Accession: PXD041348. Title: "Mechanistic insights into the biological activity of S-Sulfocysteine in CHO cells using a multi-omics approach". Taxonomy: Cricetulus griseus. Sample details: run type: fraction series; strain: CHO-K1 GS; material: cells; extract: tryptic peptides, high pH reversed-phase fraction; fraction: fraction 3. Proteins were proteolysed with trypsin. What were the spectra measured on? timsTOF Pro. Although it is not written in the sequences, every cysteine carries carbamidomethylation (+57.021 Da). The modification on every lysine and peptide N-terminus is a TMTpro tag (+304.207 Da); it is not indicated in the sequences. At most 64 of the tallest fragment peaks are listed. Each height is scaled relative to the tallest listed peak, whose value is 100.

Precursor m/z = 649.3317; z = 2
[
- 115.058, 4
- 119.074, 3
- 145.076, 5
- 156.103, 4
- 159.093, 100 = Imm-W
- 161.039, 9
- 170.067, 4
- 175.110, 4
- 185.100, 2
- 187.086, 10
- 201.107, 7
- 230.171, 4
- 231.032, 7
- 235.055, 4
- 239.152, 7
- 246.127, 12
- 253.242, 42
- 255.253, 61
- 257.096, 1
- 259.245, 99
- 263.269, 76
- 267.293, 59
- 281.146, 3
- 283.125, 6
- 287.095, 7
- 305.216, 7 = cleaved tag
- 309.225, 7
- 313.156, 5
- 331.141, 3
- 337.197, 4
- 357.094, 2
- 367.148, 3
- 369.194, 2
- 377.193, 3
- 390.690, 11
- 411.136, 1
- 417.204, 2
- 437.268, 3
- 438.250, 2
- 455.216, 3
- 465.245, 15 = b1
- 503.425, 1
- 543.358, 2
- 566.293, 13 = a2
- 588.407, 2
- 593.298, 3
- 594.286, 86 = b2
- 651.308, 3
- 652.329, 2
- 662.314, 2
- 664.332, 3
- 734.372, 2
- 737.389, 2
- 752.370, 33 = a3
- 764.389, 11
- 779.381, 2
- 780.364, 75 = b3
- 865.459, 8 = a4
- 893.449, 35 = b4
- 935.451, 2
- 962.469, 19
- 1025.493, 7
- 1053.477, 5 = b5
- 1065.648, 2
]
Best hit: CEWLCLL (0.90)
PTMs: only the fixed ones
Formula: C52[13C]7H93N11[15N]2O15S2
Calculated mass: 1296.6531 Da
Precursor error: -3.3 ppm
Intensity explained: 40%
Bonds covered: 5 of 6
Precursor neutral mass: 1296.649 Da
Specificity: one end was not made by the enzyme